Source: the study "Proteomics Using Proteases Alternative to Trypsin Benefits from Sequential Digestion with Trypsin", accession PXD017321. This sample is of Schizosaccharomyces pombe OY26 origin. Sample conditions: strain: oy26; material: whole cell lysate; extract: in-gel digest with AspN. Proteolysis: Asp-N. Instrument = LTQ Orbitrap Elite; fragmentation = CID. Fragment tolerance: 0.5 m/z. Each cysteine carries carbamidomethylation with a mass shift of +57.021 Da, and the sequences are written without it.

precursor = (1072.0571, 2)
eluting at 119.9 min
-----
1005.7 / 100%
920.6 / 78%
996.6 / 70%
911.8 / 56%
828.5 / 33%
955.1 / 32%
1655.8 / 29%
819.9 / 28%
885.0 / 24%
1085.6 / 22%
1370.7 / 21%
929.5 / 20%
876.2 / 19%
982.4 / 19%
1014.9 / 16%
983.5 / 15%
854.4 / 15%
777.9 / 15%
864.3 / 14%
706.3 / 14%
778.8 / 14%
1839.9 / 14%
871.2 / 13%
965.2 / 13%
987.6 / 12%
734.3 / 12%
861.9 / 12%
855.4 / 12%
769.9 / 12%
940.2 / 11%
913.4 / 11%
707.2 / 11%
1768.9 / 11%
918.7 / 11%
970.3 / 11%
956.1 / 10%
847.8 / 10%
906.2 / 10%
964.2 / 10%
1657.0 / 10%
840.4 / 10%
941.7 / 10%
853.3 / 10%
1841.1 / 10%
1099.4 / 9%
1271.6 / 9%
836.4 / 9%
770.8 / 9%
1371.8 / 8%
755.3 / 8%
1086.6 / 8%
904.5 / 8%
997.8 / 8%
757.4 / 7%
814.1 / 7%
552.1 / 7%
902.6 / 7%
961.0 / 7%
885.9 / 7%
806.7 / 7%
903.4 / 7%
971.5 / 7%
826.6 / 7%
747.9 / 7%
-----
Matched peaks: 929.5 b8, 1085.6 b10 +GV, 1271.6 b12 +DA, 1370.7 b13 +V, 1655.8 b16 +DAV, 828.5 b16²⁺, 1768.9 b17 +L, 885.0 b17²⁺, 1839.9 b18 +A, 920.6 b18²⁺, 964.2 b19²⁺ +S, 755.3 y8-H2O, 854.4 y9-H2O, 955.1 b19-H2O²⁺, 1005.7 y20-H2O²⁺ or b20-H2O²⁺, 1086.6 b10 isotope, 1371.8 b13 isotope, 1657.0 b16 isotope, 1841.1 b18 isotope
Putative peptide: DRMLATLQGVDAVDAVLASTP - very strong
PTMs: none | Formula: C91H155N25O32S | Calculated monoisotopic mass: 2142.0991 Da | Precursor mass error: +0.3 ppm | Explained intensity: 44% | Residues the ladder does not order: D1-Q8, G9-V10, D11-A12, D14-V16, T20-P21